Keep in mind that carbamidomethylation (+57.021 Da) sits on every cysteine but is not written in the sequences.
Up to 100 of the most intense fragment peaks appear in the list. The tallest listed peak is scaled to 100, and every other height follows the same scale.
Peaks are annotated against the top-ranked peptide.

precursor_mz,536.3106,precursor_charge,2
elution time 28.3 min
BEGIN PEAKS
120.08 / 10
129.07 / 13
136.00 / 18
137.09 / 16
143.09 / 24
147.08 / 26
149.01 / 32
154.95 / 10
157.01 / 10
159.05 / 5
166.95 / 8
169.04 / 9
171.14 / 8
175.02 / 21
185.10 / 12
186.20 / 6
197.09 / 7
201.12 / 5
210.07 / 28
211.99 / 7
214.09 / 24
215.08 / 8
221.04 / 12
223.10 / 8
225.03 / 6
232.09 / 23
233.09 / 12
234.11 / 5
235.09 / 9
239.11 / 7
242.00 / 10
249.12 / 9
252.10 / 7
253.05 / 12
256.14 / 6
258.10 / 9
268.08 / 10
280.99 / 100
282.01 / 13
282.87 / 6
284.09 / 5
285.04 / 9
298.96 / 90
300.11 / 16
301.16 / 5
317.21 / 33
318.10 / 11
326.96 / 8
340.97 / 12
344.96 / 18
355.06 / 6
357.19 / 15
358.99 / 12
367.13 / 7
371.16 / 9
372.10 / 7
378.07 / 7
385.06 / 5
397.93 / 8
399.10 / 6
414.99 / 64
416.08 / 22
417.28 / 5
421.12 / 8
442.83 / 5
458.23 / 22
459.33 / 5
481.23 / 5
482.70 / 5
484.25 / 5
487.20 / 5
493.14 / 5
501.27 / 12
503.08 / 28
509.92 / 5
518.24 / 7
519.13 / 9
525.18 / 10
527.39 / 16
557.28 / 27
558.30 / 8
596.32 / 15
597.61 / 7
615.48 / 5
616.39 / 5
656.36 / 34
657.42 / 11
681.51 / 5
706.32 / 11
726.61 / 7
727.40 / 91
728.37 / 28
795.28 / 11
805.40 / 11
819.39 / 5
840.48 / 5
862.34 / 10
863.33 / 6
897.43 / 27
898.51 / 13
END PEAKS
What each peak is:
* 154.95 = y1
* 256.14 = y2
* 357.19 = y3
* 458.23 = y4
* 557.28 = y5
* 656.36 = y6
* 727.40 = y7
* 840.48 = y8
* 897.43 = y9
* 175.02 = b2
* 232.09 = b3
* 239.11 = y2-17
* 157.01 = b2-18
* 214.09 = b3-18
* 596.32 = b7-18
* 147.08 = a2
* 317.21 = a4
* 487.20 = a6
* 527.39 = prec-18^2+
* 459.33 = y4 isotope
* 558.30 = y5 isotope
* 657.42 = y6 isotope
* 728.37 = y7 isotope
* 898.51 = y9 isotope
First choice: SSGIAVVTTTK[Label:13C(6)15N(2)]
Assignment confidence: 99%
Elemental formula: C39[13C]6H82N10[15N]2O17
Calculated monoisotopic mass: 1070.6063 Da
Precursor mass error: +0.3 ppm
Backbone bonds with an ion: 9 of 10
Protein's organism: Saccharomyces cerevisiae
Precursor neutral mass: 1070.607 Da
Residues whose order the peaks leave open: none

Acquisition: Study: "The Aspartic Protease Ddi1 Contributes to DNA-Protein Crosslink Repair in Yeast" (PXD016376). Species: Saccharomyces cerevisiae. The sample: material: chromatin fraction. The digestion used trypsin. Acquired on Orbitrap Fusion with HCD. Fragment tolerance: 0.5 m/z.